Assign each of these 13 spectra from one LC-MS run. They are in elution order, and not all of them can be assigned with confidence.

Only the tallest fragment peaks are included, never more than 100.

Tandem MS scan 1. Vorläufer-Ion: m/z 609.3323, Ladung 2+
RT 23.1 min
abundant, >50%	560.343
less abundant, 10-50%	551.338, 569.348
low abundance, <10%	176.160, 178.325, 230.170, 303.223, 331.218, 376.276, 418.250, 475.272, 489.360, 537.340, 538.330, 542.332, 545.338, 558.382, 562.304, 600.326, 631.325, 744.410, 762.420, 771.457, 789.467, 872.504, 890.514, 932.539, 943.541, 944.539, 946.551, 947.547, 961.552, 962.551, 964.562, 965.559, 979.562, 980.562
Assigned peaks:
y1 +K(+229.16)	376.28
y2 +I	489.36
b1 +(+229.16)-T	331.22
b2 +S	418.25
b3 +G	475.27
b4 +S	562.30
y3-H3PO4	558.38
y6-H3PO4	789.47
b5-H3PO4	631.33
b6-H3PO4	744.41
a1	303.22
parent-H3PO4++	560.34
parent-H2O++	600.33
whole tag	230.17
Possible identities:
1. (+229.16)-TSGSS(+79.97)IK(+229.16) (near certain, 98%)

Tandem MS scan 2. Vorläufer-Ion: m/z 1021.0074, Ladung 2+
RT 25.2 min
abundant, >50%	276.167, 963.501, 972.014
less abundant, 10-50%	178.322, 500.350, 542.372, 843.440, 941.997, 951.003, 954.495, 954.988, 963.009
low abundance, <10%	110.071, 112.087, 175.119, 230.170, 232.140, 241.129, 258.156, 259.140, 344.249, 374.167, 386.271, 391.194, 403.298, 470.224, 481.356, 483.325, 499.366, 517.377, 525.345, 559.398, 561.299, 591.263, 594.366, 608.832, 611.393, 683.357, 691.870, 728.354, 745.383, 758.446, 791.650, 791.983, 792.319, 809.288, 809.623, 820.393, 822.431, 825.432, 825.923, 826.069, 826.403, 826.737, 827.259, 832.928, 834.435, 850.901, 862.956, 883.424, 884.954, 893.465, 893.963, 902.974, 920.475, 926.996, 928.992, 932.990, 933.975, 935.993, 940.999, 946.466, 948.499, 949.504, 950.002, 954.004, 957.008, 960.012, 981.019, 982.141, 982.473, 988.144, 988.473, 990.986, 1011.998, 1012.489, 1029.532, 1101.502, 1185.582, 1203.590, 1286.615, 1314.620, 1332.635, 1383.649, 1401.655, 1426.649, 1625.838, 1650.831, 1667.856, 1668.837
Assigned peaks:
y1 +R	175.12
y2 +T	276.17
y3 +D	391.19
y5 +VA	561.30
y7 +PS	745.38
y10 +GNL	1029.53
y12 +SS	1203.59
y13 +E	1332.64
b1 +(+229.16)-R	386.27
b2 +R	542.37
b14++	883.42
y2-H2O	258.16
y2-NH3	259.14
y3-NH3	374.17
y7-NH3	728.35
y9-H2O	954.50
y12-H2O	1185.58
y13-H2O	1314.62
y14-H3PO4	1401.66
b2-NH3	525.35
b3-H3PO4	611.39
b11-H3PO4++	691.87
b14-H3PO4	1667.86
b14-H3PO4++	834.44
b15-H3PO4++	884.95
parent-H3PO4++	972.01
parent-H2O++	1012.00
PSVAD internal	470.22
Imm-R-NH3	112.09
whole tag	230.17
Possible identities:
1. (+229.16)-RRS(+79.97)ESSGNLPSVADTR (likely, 80%)
2. (+229.16)-RRSESS(+79.97)GNLPSVADTR (long shot, 10%)
3. (+229.16)-RRSES(+79.97)SGNLPSVADTR (long shot, 5%)
Same sequence; the site is what is uncertain.

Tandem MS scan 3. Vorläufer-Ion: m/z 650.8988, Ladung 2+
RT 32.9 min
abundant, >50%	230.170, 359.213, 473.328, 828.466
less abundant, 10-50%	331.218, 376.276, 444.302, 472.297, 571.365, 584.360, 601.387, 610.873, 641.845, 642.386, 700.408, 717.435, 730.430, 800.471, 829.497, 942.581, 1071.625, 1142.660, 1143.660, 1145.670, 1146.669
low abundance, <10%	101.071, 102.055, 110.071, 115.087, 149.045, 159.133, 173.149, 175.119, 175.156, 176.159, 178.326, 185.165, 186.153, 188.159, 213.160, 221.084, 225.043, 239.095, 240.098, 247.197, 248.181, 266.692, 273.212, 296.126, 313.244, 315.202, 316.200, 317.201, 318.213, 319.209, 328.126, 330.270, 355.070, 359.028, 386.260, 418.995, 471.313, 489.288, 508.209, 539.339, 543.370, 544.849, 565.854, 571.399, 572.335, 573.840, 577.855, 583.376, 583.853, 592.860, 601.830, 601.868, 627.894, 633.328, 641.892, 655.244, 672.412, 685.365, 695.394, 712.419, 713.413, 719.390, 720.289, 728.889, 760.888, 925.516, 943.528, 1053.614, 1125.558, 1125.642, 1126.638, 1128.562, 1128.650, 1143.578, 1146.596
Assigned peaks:
y1 +K(+229.16)	376.28
y2 +P	473.33
y3 +Q	601.39
y4 +E	730.43
y5 +V	829.50
y6 +I	942.58
b1 +(+229.16)-E	359.21
b2 +I	472.30
b3 +V	571.37
b4 +E	700.41
b5 +Q	828.47
b6 +P	925.52
y3-H2O	583.38
y3-NH3	584.36
y4-H2O	712.42
a1	331.22
a2	444.30
a3	543.37
a4	672.41
a5	800.47
parent-H2O++	641.89
parent-NH3++	642.39
IV-CO internal	185.17
IV internal	213.16
Imm-Q	101.07
Imm-E	102.06
whole tag	230.17
Possible identities:
1. (+229.16)-EIVEQPK(+229.16) (near certain, 99%)

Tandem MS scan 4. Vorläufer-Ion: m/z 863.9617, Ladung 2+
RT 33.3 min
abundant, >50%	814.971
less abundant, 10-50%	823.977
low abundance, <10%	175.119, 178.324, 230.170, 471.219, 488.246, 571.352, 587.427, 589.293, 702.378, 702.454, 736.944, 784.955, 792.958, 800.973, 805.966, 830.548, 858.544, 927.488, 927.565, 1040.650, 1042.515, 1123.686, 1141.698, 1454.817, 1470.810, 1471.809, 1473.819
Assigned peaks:
y1 +R	175.12
y4 +PSE	488.25
y5 +T	589.29
y6 +I	702.38
b1 +(+229.16)-K(+229.16)	587.43
b2 +D	702.45
b4 +GV	858.54
y4-NH3	471.22
y9-H3PO4	927.49
y10-H3PO4	1042.52
b5-H3PO4	927.57
b6-H3PO4	1040.65
b7-H3PO4	1141.70
b7-H3PO4++	571.35
b10-H3PO4	1454.82
a4	830.55
parent-H3PO4++	814.97
whole tag	230.17
Possible identities:
1. (+229.16)-K(+229.16)DGVS(+79.97)ITPSER (near certain, 99%)

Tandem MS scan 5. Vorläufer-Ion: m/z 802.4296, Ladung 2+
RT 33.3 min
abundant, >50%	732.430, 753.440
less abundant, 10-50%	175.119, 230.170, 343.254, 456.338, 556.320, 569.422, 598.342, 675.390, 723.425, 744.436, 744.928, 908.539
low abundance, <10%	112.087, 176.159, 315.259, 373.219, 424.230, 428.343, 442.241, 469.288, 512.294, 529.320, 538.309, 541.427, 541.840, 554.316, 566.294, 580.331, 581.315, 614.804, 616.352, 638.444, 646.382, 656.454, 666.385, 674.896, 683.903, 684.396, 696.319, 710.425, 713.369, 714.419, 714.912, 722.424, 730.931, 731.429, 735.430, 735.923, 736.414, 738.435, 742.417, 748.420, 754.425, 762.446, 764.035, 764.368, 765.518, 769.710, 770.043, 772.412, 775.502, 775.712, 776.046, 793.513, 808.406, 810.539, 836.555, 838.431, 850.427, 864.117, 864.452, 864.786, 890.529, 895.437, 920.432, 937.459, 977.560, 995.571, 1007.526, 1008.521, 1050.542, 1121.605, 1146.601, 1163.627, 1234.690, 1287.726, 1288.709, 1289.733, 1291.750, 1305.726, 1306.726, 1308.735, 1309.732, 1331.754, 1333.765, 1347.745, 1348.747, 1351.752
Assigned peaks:
y1 +R	175.12
y4 +PTR	529.32
y5 +S(+79.97)	696.32
b1 +(+229.16)-I	343.25
b2 +L	456.34
b3 +L	569.42
b4 +S	656.45
b5 +H	793.51
b6 +D	908.54
y4-NH3	512.29
y5-H3PO4	598.34
y6-H3PO4	713.37
y7-H3PO4	850.43
y8-H3PO4	937.46
y9-H3PO4	1050.54
y10-H3PO4	1163.63
b4-H2O	638.44
b5-H2O	775.50
b6-H2O	890.53
b7-H3PO4	977.56
b10-H3PO4	1331.75
b10-H3PO4++	666.39
a1	315.26
a2	428.34
a3	541.43
a5	765.52
parent-H3PO4++	753.44
Imm-R-NH3	112.09
whole tag	230.17
Possible identities:
1. (+229.16)-ILLSHDS(+79.97)PTRR (near certain, 98%)

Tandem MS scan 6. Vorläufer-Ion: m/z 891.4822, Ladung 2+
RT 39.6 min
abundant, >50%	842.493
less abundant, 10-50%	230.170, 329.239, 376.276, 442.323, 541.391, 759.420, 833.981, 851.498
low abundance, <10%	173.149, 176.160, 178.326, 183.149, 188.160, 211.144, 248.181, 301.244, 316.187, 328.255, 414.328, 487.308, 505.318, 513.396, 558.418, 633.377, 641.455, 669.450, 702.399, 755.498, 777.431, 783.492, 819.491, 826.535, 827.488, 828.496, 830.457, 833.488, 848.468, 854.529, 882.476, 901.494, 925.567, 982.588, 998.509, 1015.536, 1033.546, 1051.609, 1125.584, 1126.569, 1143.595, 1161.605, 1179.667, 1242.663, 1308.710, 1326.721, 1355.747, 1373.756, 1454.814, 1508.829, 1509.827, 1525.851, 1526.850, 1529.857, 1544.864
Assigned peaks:
y1 +K(+229.16)	376.28
y2 +E	505.32
y3 +Q	633.38
b1 +(+229.16)-V	329.24
b2 +L	442.32
b3 +V	541.39
b4 +Q	669.45
b5 +N	783.49
b6 +A	854.53
b7 +A	925.57
b8 +G	982.59
y2-H2O	487.31
y4-H3PO4	702.40
y5-H3PO4	759.42
y6-H3PO4	830.46
y7-H3PO4	901.49
y8-H3PO4	1015.54
y9-H3PO4	1143.60
y10-H3PO4	1242.66
y11-H3PO4	1355.75
b9-H3PO4	1051.61
b10-H3PO4	1179.67
b11-H3PO4	1308.71
a1	301.24
a2	414.33
a3	513.40
a4	641.46
a5	755.50
a6	826.54
parent-H3PO4++	842.49
parent-H2O++	882.48
whole tag	230.17
Possible identities:
1. (+229.16)-VLVQNAAGS(+79.97)QEK(+229.16) (near certain, 99%)

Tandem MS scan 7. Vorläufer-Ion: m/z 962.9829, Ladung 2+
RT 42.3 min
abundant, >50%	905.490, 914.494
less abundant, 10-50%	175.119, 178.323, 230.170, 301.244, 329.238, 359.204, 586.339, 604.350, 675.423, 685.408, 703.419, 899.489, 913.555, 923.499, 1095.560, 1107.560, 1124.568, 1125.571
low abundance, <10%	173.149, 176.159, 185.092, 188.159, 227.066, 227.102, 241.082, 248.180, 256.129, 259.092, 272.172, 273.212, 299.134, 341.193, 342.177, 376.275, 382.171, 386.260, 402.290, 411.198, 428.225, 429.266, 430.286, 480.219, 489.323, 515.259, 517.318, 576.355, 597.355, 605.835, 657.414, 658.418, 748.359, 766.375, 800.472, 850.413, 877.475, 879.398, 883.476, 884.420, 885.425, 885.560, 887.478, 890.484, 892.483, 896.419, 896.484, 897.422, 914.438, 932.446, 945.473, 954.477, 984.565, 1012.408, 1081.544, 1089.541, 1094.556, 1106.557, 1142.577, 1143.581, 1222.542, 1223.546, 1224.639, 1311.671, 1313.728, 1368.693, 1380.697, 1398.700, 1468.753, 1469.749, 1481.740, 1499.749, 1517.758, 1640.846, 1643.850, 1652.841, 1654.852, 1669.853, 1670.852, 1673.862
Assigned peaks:
y1 +R	175.12
y3 +PS	359.20
y10	1012.41
y12 +PL	1222.54
b1 +(+229.16)-V	329.24
b2 +T	430.29
b3 +S	517.32
b4 +S	604.35
b5 +V	703.42
b6 +P	800.47
b7 +L	913.56
y3-H2O	341.19
y3-NH3	342.18
y4-H3PO4	428.23
y5-H3PO4	515.26
y10-H3PO4	914.44
y12-H3PO4	1124.57
b4-H2O	586.34
b5-H2O	685.41
a1	301.24
a2	402.29
a3	489.32
a4	576.36
a5	675.42
a7	885.56
parent-NH3++	954.48
PSGG internal	299.13
whole tag	230.17
Possible identities:
1. (+229.16)-VTSSVPLPSGGTSS(+79.97)PSR (likely, 70%)
2. (+229.16)-VTSSVPLPS(+79.97)GGTSSPSR (long shot, 25%)
Same sequence; the site is what is uncertain.

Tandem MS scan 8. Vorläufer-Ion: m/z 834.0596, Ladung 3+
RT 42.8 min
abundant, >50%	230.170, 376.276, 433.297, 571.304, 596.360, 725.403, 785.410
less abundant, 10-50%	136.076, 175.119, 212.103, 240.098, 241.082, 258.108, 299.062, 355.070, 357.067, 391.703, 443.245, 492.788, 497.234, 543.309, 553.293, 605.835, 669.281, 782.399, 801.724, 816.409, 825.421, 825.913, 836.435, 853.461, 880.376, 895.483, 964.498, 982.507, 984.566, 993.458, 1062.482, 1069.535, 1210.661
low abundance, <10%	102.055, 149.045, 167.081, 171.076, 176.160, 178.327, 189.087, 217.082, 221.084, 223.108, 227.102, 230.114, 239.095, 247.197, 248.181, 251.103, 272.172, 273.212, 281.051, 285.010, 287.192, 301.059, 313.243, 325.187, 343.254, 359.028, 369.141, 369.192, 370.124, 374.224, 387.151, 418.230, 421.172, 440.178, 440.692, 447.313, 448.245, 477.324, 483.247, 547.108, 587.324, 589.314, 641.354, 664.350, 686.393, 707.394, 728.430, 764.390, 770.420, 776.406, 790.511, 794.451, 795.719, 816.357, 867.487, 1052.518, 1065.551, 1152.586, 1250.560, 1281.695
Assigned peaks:
y1 +K(+229.16)	376.28
y2 +G	433.30
y3 +Y	596.36
y4 +E	725.40
y5 +Q	853.46
y6 +E	982.51
y7 +S	1069.54
b1 +(+229.16)-G	287.19
b2 +S	374.22
b4 +S(+79.97)Q	669.28
b6 +PN	880.38
b7 +L	993.46
y4-H2O	707.39
y5-NH3	836.44
y5-H2O++	418.23
y6-H2O	964.50
y6-NH3++	483.25
y7-NH3	1052.52
b3-H3PO4	443.25
b4-H3PO4	571.30
b6-H3PO4	782.40
b7-H3PO4	895.48
b8-H2O	1062.48
b10-H2O	1250.56
ST-H2O internal	171.08
ST internal	189.09
PN internal	212.10
SE internal	217.08
SY-CO internal	223.11
EQ-CO internal	230.11
EQ-H2O internal	240.10
SY internal	251.10
EQ internal	258.11
PNL internal	325.19
EQE-H2O internal	369.14
EQE internal	387.15
QEY internal	421.17
Imm-E	102.06
Imm-Y	136.08
whole tag	230.17
Possible identities:
1. (+229.16)-GSS(+79.97)QPNLSTSYSEQEYGK(+229.16) (very likely, 95%)

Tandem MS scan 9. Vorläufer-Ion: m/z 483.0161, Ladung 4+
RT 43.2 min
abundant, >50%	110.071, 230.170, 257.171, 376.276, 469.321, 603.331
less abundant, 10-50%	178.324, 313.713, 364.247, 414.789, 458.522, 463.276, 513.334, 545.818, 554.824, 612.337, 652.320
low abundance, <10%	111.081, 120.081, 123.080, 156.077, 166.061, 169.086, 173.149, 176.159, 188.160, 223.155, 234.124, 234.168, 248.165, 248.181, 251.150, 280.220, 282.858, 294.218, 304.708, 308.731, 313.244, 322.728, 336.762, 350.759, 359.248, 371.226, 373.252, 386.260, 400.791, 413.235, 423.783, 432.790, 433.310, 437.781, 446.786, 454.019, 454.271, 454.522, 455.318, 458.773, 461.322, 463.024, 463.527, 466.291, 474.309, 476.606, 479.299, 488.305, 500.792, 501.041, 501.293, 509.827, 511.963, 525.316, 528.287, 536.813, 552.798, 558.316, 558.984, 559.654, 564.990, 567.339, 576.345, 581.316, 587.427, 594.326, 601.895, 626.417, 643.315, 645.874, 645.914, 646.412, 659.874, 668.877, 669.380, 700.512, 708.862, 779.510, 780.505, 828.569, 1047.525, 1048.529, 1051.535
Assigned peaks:
y1 +K(+229.16)	376.28
y2 +H	513.33
y2++	257.17
y3 +L	626.42
y3++	313.71
y4++ +D	371.23
y7++ +FTD	552.80
b1 +(+229.16)-K(+229.16)	587.43
b1++	294.22
b2++ +G	322.73
b3++ +T(+79.97)	413.24
b7++	652.32
b8++ +L	708.86
y1-NH3	359.25
b3-H3PO4++	364.25
b4-H3PO4++	437.78
b5-H3PO4++	488.31
b5-H2O++	528.29
b6-H3PO4++	545.82
b7-H3PO4++	603.33
b8-H3PO4++	659.87
parent-H3PO4++++	458.52
LH-CO internal	223.16
LH internal	251.15
Imm-H	110.07
Imm-F	120.08
whole tag	230.17
parent-H3PO4++++ iso1	458.77
Possible identities:
1. (+229.16)-K(+229.16)GT(+79.97)FTDDLHK(+229.16) (near certain, 98%)

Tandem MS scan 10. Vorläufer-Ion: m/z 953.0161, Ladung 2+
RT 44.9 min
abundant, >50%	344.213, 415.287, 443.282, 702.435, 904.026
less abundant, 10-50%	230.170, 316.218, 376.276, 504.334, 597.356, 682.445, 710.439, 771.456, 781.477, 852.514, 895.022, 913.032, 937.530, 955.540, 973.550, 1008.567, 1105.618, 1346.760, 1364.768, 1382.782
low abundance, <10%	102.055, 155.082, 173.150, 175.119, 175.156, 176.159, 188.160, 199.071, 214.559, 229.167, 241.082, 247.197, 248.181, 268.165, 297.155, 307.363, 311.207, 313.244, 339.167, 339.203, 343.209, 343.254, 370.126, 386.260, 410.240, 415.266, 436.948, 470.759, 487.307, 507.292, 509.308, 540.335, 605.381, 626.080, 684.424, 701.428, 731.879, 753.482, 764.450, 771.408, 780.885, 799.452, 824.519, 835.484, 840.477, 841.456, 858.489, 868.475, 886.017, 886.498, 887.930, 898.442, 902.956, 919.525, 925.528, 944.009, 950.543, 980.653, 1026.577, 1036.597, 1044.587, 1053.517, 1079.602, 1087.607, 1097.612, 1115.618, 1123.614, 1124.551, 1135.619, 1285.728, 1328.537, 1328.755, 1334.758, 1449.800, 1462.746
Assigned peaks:
y1 +K(+229.16)	376.28
y2 +Q	504.33
y3 +T	605.38
y4 +P	702.44
y7 +PSS(+79.97)	1053.52
y8 +A	1124.55
y12	1462.75
y12++	731.88
b1 +(+229.16)-N	344.21
b2 +V	443.28
b3 +P	540.34
b4 +G	597.36
b5 +L	710.44
b6 +A	781.48
b7 +A	852.51
b9 +PS	1036.60
y2-NH3	487.31
y4-H2O	684.42
y5-H3PO4	771.46
y6-H3PO4	858.49
y7-H3PO4	955.54
y8-H3PO4	1026.58
y9-H3PO4	1097.61
y12-H3PO4	1364.77
b6-NH3	764.45
b7-NH3	835.48
b10-H3PO4	1105.62
a1	316.22
a2	415.29
a5	682.45
a6	753.48
a7	824.52
parent-H3PO4++	904.03
parent-H2O++	944.01
PG internal	155.08
PGL internal	268.17
PGLA internal	339.20
PGLAA internal	410.24
PGLAAP internal	507.29
whole tag	230.17
Possible identities:
1. (+229.16)-NVPGLAAPSS(+79.97)PTQK(+229.16) (near certain, 99%)

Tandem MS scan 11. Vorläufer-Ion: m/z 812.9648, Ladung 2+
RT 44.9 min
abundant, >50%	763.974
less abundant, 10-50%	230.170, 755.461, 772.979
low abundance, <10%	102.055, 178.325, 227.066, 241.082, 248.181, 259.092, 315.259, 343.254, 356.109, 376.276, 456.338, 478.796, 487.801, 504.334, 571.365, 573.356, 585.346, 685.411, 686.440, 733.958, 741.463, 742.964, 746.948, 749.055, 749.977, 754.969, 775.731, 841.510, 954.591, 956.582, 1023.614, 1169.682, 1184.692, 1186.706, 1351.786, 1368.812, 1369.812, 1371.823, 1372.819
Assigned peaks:
y1 +K(+229.16)	376.28
y2 +Q	504.33
b1 +(+229.16)-I	343.25
b2 +L	456.34
b3 +D	571.37
b4 +N	685.41
b5 +R	841.51
b6 +I	954.59
y3-H3PO4	573.36
y4-H3PO4	686.44
y6-H3PO4	956.58
y6-H3PO4++	478.80
y8-H3PO4	1184.69
b7-H3PO4	1023.61
a1	315.26
parent-H3PO4++	763.97
whole tag	230.17
Possible identities:
1. (+229.16)-ILDNRIS(+79.97)QK(+229.16) (near certain, 99%)

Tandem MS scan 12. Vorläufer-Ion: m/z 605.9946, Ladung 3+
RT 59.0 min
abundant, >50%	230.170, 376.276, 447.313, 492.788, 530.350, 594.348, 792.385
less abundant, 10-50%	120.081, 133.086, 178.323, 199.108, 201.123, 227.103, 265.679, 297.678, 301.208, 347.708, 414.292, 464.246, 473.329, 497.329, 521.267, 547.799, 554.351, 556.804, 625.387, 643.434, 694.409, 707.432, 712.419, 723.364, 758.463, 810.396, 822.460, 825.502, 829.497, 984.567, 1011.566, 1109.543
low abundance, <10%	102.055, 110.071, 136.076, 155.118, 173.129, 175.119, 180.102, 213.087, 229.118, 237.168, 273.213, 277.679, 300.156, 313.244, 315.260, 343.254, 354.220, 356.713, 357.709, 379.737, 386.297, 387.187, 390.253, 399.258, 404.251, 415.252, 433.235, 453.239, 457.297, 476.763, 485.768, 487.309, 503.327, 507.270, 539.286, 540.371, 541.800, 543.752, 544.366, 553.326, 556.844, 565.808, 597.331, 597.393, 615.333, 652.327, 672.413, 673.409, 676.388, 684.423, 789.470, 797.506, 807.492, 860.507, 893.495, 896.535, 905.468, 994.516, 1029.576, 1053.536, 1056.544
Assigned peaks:
y1 +K(+229.16)	376.28
y2 +A	447.31
y3 +M(+15.99)	594.35
y3++	297.68
y4 +I	707.43
y4++	354.22
y5 +D	822.46
y6 +A	893.50
b1 +(+229.16)-A	301.21
b2 +I	414.29
b4 +T(+79.97)G	652.33
b5 +A	723.36
b6 +S	810.40
b8 +LA	994.52
b9 +D	1109.54
y3-CH4SO	530.35
y3-CH4SO++	265.68
y4-CH4SO	643.43
y5-CH4SO	758.46
y6-CH4SO	829.50
b3-H3PO4	497.33
b4-H3PO4	554.35
b5-H3PO4	625.39
b6-H3PO4	712.42
b6-H2O	792.39
b7-H3PO4	825.50
b7-H2O	905.47
b8-H3PO4	896.54
b9-H3PO4	1011.57
a1	273.21
a2	386.30
SL-CO internal	173.13
SL internal	201.12
DI internal	229.12
LAD internal	300.16
SLAD internal	387.19
whole tag	230.17
Possible identities:
1. (+229.16)-AIT(+79.97)GASLADIM(+15.99)AK(+229.16) (near certain, 99%)

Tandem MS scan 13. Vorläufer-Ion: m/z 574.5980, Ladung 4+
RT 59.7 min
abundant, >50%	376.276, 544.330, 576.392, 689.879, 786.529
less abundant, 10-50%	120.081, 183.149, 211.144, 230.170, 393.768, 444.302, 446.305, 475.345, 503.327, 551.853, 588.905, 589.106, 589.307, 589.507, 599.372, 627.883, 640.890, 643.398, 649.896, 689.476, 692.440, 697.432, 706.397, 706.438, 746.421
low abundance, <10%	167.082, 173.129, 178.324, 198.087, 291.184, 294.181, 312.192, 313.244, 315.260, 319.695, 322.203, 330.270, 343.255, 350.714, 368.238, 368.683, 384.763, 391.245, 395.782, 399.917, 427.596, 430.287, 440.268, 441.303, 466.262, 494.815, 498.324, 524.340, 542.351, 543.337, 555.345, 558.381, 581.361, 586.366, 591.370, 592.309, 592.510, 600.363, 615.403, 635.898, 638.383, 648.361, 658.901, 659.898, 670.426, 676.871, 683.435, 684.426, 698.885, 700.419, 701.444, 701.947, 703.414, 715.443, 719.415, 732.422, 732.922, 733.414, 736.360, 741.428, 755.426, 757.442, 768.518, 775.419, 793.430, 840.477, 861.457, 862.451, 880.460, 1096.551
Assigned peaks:
y1 +K(+229.16)	376.28
y2 +V	475.35
y3 +T	576.39
y4 +I	689.48
y5 +P	786.53
y5++	393.77
b1 +(+229.16)-L	343.26
b2 +S	430.29
b3 +N	544.33
b4 +V	643.40
b5 +G	700.42
b6 +G	757.44
b8++ +T(+79.97)K(+229.16)	648.36
b9++ +T	698.89
b10++ +I	755.43
y3-H2O	558.38
y5-H2O	768.52
y5-H2O++	384.76
y6-H2O++	441.30
b7-H3PO4	840.48
b8-H3PO4++	599.37
b9-H3PO4++	649.90
b9-H2O++	689.88
b10-H3PO4++	706.44
b10-H2O++	746.42
a1	315.26
a4	615.40
IP-CO internal	183.15
IP internal	211.14
TIP-H2O internal	294.18
TIP internal	312.19
whole tag	230.17
Possible identities:
1. (+229.16)-LSNVGGT(+79.97)K(+229.16)TIPITVK(+229.16) (near certain, 98%)

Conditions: The biological source of the sample is Mus musculus. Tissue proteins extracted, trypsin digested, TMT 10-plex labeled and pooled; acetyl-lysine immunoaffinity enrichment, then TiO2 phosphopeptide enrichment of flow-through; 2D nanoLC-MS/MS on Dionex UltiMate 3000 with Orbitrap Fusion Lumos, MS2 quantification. Experimental condition: strain: C57BL/6J; material: quadriceps muscle; extract: TiO2 phosphopeptide enrichment (acetyl-lysine flow-through); sex: male; mixed groups: young, aged, aged + Corylin, pooled reference. Peptides were generated by digestion with trypsin. Mass spectrometer: Orbitrap Fusion Lumos.